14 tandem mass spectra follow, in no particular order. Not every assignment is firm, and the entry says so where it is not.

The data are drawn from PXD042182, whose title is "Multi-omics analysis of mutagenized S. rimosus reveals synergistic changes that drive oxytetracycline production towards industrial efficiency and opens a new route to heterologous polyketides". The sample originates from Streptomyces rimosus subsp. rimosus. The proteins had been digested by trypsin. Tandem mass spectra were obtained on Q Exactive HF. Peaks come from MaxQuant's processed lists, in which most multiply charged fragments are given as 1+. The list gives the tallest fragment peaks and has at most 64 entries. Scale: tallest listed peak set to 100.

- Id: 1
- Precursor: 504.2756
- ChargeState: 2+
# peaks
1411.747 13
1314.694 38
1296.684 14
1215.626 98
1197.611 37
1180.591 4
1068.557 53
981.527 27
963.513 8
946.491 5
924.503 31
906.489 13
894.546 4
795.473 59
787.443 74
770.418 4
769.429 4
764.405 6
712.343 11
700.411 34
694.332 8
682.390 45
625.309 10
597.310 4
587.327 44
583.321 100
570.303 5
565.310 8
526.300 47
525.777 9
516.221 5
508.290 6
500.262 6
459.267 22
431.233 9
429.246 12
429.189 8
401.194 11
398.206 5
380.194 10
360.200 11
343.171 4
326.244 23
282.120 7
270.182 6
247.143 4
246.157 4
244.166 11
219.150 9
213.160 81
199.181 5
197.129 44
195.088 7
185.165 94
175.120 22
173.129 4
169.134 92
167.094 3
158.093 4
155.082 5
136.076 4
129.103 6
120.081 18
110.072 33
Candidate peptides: no peptide assigned

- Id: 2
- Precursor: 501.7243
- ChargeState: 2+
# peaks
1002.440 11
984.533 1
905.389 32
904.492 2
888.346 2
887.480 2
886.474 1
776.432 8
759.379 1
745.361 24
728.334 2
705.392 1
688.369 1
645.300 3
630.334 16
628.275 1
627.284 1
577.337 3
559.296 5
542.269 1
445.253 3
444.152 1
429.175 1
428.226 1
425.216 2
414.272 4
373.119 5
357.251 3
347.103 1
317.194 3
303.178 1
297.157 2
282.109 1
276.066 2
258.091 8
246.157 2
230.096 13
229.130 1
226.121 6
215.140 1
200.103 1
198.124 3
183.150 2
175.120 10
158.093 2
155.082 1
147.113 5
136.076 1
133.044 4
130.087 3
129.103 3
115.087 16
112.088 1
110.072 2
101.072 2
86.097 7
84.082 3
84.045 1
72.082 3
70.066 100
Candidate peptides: no reliable match

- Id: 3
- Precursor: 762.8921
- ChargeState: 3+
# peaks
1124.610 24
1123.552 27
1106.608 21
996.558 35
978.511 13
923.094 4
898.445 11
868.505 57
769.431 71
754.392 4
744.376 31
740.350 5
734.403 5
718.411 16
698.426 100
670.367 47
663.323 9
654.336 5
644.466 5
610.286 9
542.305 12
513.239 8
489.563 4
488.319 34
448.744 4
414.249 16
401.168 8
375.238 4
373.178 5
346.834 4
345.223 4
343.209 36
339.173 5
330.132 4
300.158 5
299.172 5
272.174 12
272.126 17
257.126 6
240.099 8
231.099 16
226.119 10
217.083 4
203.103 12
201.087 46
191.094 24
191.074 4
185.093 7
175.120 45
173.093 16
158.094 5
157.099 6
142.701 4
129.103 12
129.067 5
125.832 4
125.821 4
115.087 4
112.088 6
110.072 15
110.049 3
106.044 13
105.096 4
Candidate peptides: unidentified

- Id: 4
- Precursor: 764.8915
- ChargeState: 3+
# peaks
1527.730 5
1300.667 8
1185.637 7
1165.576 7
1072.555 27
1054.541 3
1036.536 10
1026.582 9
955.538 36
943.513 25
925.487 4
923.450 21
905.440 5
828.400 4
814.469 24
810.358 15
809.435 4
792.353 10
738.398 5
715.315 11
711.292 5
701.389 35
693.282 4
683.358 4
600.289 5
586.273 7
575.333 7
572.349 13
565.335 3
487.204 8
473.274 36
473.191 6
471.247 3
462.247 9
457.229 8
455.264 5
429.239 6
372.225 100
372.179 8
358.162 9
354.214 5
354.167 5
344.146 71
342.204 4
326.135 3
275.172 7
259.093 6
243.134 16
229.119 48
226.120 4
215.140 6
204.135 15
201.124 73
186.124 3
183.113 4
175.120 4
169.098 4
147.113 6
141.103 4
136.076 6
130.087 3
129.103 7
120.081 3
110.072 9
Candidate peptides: not identified

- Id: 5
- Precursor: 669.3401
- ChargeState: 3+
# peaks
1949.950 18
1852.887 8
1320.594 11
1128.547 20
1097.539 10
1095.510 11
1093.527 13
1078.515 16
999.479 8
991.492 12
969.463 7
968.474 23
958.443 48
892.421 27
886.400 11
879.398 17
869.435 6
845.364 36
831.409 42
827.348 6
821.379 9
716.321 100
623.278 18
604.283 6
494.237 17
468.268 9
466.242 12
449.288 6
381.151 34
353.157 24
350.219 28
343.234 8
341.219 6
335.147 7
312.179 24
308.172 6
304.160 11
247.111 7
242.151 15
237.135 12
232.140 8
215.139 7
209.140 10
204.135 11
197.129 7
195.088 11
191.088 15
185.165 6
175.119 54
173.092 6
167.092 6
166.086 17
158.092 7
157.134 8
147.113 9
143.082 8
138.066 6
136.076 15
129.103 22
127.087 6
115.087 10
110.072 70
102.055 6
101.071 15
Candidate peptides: unknown

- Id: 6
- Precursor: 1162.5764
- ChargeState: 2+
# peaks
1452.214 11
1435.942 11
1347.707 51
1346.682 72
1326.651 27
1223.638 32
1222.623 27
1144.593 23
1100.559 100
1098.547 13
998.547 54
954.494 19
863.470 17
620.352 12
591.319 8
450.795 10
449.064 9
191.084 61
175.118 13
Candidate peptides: unassigned

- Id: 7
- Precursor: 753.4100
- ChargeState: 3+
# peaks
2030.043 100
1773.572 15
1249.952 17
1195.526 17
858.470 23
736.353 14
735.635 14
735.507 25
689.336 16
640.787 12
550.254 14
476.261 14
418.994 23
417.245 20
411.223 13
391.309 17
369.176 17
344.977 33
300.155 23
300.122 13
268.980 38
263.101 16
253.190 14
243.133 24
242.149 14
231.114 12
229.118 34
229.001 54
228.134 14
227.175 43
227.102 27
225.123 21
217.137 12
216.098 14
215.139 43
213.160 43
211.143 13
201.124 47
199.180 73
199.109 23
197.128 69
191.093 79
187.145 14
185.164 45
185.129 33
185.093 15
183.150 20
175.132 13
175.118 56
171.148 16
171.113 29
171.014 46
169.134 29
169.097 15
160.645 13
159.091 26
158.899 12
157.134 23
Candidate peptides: no peptide assigned

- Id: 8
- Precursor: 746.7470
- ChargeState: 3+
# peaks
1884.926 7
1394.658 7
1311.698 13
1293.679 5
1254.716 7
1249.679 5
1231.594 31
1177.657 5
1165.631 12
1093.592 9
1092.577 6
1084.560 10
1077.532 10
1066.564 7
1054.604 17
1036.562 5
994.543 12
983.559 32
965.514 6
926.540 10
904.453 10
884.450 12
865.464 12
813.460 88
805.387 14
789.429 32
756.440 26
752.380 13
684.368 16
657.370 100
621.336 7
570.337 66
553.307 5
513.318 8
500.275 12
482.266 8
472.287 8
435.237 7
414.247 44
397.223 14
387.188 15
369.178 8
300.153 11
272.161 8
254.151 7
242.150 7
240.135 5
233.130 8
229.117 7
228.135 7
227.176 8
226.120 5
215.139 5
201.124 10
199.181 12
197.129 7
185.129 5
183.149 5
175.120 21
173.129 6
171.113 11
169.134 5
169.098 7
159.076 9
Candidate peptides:
  SALDLAGQQVTVAGLGVSGVPAAR via the M+1 peak 0.90
Fragment annotation: b2 (159.076), internal PA (169.098), internal VP-CO (169.134), internal VA (171.113), internal VT-CO (173.129), y1 (175.120), internal AL (185.129), internal VP (197.129), internal VT (201.124), internal QV (228.135), internal LD (229.117), internal PAA (240.135), internal LAG (242.150), b3-H2O (254.151), b3 (272.161), internal ALD (300.153), b4-H2O (369.178), b4 (387.188), y4-NH3 (397.223), y4 (414.247), b5-H2O (482.266), b5 (500.275), y5 (513.318), y6 (570.337), y7 (657.370), y8 (756.440), y9 (813.460), b9 (884.450), y10 (926.540), b10-H2O (965.514), y11 (983.559), y12 (1054.604), b11-H2O (1066.564), b11 (1084.560), b12-H2O (1165.631), y14 (1254.716), b14-H2O (1293.679), b14 (1311.698)

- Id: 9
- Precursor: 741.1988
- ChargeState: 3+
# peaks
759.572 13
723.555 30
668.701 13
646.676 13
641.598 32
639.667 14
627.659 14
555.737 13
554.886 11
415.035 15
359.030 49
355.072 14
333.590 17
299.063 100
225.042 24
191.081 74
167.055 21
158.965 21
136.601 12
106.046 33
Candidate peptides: not identified

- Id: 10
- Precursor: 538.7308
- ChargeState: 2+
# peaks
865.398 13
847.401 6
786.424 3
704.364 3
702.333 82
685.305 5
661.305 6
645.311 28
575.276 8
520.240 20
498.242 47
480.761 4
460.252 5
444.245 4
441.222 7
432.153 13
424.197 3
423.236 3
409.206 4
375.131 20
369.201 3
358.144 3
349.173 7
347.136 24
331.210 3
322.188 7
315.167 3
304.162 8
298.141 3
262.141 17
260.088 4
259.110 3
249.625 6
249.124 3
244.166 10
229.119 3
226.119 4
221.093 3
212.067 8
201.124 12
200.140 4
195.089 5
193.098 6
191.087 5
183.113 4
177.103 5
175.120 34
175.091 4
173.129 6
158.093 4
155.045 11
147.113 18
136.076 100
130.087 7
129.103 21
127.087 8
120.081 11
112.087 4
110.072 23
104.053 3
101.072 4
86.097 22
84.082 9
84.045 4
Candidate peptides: none found

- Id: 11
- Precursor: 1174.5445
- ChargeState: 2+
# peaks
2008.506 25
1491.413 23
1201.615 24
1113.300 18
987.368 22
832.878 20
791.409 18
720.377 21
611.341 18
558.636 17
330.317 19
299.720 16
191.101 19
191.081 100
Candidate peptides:
  [+42.0106]-RDAYHEELDSIGEGLVEM[+15.9949]AR 0.60
Fragment annotation: y7 (791.409)

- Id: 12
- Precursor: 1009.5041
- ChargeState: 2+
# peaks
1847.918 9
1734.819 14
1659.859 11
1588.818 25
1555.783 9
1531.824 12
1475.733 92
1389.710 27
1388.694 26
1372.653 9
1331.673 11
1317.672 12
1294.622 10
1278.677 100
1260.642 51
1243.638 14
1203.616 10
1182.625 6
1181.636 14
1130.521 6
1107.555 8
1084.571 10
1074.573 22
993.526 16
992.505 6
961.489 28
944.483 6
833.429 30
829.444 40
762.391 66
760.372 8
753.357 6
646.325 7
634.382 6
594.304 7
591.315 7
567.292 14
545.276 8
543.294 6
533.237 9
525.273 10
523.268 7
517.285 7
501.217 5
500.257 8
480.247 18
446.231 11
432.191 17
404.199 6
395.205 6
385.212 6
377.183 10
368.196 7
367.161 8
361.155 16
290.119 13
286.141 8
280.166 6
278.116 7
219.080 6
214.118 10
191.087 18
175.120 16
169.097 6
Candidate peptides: no reliable match

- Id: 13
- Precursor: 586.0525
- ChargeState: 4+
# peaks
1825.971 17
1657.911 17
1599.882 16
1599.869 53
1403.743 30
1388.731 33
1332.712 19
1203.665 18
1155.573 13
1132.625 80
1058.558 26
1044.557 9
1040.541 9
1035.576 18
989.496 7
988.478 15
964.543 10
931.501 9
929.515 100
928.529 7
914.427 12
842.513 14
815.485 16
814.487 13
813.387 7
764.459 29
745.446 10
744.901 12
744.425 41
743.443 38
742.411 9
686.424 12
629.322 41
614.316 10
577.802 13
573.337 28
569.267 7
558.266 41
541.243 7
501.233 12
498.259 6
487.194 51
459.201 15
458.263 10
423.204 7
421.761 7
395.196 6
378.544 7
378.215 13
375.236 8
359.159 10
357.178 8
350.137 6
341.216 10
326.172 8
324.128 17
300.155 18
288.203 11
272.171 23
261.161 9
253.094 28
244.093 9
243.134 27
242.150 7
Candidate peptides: unidentified

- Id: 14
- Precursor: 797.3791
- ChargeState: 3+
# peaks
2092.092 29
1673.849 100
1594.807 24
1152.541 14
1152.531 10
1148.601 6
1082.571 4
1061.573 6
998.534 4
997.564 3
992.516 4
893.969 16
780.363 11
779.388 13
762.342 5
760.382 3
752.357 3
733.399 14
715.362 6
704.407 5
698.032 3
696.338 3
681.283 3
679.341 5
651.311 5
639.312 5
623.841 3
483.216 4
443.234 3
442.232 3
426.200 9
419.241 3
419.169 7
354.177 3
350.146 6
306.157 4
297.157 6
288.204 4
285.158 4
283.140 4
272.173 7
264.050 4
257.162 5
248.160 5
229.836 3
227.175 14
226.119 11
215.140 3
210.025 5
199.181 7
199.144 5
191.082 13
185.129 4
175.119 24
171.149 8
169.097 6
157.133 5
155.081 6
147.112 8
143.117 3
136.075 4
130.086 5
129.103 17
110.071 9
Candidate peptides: no reliable match